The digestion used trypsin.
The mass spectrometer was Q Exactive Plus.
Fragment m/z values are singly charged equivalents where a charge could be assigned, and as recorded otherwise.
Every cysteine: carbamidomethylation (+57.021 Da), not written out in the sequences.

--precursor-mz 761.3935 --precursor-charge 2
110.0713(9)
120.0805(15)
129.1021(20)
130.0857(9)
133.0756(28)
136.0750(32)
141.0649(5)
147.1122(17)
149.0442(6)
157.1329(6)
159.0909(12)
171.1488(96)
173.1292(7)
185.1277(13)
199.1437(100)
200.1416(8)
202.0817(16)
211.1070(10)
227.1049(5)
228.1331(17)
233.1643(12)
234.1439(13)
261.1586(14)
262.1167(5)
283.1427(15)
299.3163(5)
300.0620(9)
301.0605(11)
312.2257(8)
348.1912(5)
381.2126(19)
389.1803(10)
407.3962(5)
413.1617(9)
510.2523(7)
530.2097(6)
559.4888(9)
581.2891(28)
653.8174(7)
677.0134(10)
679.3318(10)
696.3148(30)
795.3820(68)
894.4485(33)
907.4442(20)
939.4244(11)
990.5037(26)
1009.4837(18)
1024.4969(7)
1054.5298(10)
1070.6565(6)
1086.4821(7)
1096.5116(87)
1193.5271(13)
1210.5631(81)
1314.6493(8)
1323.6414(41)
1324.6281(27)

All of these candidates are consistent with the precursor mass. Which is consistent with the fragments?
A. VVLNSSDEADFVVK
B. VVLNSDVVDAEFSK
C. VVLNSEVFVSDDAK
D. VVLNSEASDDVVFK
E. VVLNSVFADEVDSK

VVLNSDVVDAEFSK, choice B. How many b and y ions does each candidate match? 7 for A, 14 for B, 7 for C, 7 for D and 8 for E.

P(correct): 99%
Interpreted peaks: y1 147.1122; y2 234.1439; y3 381.2126; y4 510.2523; y5 581.2891; y6 696.3148; y7 795.3820; y8 894.4485; y9 1009.4837; y10 1096.5116; y11 1210.5631; y12 1323.6414; b2 199.1437; b3 312.2257; y1-H2O 129.1021; y1-NH3 130.0857; y11-NH3 1193.5271; y12-NH3^2 653.8174; a2 171.1488; internal NS 202.0817; internal LN 228.1331; imm(F) 120.0805